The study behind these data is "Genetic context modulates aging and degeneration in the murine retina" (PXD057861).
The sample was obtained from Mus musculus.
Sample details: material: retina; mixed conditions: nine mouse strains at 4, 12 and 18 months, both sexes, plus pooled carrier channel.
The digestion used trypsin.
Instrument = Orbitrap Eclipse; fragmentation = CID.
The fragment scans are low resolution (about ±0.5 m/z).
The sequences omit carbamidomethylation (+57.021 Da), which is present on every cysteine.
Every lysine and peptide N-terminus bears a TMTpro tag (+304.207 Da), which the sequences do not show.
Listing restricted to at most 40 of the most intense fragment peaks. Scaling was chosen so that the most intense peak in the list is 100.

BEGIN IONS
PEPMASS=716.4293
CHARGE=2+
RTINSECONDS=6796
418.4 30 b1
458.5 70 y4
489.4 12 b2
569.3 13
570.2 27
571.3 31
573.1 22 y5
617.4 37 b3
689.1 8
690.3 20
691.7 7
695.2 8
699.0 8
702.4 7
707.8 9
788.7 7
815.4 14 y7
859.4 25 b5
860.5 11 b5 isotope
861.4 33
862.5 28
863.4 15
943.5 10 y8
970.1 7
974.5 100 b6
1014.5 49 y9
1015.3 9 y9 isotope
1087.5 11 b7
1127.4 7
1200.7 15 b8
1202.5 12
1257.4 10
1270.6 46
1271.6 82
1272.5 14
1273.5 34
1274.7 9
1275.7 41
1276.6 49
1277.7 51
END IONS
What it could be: {"LAQLEDLIGR": "99%"}
Modified residues: only the fixed ones
Formula: C57[13C]7H111N15[15N]2O19
Precursor error: +1.6 ppm
Bonds covered: 7 of 9
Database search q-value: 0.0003
From protein: Transient receptor potential cation channel subfamily M member 3 (Trpm3, J9SQF3)
Protein positions: 1278-1287
Organism: Mus musculus